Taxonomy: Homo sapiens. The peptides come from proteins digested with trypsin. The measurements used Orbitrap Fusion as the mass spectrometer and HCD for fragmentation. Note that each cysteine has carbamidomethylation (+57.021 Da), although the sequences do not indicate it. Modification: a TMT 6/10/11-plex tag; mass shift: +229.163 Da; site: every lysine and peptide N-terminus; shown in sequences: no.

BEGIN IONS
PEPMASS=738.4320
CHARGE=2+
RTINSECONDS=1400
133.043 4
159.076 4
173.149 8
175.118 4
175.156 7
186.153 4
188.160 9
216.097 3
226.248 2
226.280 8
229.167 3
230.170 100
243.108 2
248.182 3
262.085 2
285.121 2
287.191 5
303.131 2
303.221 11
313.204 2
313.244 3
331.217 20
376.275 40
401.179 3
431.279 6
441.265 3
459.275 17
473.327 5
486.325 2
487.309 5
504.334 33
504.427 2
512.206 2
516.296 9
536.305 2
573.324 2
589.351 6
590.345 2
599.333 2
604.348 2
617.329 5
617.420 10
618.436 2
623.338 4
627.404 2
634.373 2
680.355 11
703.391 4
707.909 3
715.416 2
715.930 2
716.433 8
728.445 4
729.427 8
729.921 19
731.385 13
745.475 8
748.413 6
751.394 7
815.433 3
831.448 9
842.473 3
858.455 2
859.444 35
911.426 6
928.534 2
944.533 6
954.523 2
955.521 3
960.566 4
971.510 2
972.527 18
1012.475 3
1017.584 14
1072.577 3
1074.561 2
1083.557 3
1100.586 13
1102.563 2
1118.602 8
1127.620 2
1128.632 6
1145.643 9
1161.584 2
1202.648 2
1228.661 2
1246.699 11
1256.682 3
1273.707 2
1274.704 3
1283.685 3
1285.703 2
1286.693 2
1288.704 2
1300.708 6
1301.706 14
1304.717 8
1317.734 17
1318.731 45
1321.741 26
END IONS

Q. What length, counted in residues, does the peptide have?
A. Peptide length = 9 residues.

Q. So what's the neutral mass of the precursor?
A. 1474.849 Da, which is the difference m/z − 1.00728 multiplied by 2.

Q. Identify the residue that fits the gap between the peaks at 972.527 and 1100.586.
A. That is a gap of 128.059, so it matches glutamine (Q) (residue mass 128.059).

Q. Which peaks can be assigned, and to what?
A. y1 (376.28) | y2 (504.33) | y3 (617.42) | y4 (745.48) | y6 (960.57) | y7 (1017.58) | y8 (1145.64) | y8(2+) (573.32) | b1 (331.22) | b2 (459.28) | b3 (516.30) | b5 (731.39) | b6 (859.44) | b7 (972.53) | b8 (1100.59) | y2-H2O (486.33) | y2-NH3 (487.31) | y4-NH3 (728.45) | b2-H2O (441.27) | b4-H2O (599.33) | b7-H2O (954.52) | b8-NH3 (1083.56) | a1 (303.22) | a2 (431.28) | a5 (703.39) | a6 (831.45) | a7 (944.53) | precursor-H2O(2+) (729.43) | precursor-NH3(2+) (729.92) | internal GT (159.08) | internal TN (216.10) | internal NQ (243.11) | internal QGTN (401.18) | tag ion (230.17)

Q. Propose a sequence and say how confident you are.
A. TQGTNQIQK
Estimated confidence: 99%

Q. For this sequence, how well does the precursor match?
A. Compared with the calculated m/z (738.4327), the error amounts to -1.0 ppm.